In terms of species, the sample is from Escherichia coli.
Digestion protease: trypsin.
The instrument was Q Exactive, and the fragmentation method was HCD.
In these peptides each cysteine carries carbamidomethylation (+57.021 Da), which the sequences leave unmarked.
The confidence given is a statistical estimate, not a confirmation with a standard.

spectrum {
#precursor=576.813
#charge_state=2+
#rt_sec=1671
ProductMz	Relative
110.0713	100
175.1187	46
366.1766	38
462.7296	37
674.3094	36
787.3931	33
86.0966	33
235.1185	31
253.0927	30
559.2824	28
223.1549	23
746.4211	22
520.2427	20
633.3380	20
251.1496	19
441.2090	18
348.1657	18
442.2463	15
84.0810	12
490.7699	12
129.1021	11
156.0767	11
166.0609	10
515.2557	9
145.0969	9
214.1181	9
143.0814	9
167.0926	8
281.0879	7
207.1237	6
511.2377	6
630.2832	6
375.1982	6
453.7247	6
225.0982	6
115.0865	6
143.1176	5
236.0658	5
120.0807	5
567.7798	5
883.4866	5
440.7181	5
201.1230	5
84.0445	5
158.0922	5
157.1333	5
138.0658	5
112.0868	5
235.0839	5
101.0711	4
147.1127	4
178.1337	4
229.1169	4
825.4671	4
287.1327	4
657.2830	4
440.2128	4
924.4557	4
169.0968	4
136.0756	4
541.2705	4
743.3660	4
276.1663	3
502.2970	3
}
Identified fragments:
175.1187,y1
502.2970,y4
633.3380,y5
746.4211,y6
883.4866,y7
442.2463,y7(2+)
490.7699,y8(2+)
158.0922,y1-NH3
287.1327,y2-NH3
145.0969,a2
84.0445,imm E-H2O
86.0966,imm L/I
110.0713,imm H
112.0868,imm R-NH3
Match: TAPHIMVVER
Match confidence: 0.99
PTMs: none | Elemental formula: C50H85N15O14S | Calculated monoisotopic mass: 1151.6121 Da | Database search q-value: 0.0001 | Species: Escherichia coli | Residues whose order the peaks leave open: T1-A2, V7-E9